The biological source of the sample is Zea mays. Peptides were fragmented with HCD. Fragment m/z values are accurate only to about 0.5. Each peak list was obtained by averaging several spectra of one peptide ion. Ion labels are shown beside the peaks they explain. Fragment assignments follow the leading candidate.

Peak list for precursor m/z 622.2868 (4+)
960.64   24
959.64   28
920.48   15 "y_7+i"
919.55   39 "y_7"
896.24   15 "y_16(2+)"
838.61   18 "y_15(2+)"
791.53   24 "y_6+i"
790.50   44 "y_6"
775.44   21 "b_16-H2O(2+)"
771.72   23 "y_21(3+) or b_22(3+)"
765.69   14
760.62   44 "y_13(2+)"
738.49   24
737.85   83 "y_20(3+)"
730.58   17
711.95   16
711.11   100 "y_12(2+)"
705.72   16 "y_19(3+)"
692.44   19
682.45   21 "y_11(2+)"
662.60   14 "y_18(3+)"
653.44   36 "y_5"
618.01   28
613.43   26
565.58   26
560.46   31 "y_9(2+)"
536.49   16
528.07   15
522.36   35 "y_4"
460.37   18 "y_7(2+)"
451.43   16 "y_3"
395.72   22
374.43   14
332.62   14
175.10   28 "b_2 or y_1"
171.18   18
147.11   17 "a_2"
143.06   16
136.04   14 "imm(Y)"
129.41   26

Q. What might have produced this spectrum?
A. SSTPEGHDGVVGEDSLEHMAYLR
Match probability: 0.99

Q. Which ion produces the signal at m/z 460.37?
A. m/z 460.37 is due to y_7(2+), that is, the last 7 residues (EHMAYLR), charge 2+.

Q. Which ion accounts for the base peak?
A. m/z 711.11 represents y_12(2+), namely the last 12 residues (GEDSLEHMAYLR), charge 2+.

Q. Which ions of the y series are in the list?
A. y3, y4, y5, y6, y7, y9, y11, y12, y13, y15, y16, y18, y19 and y20.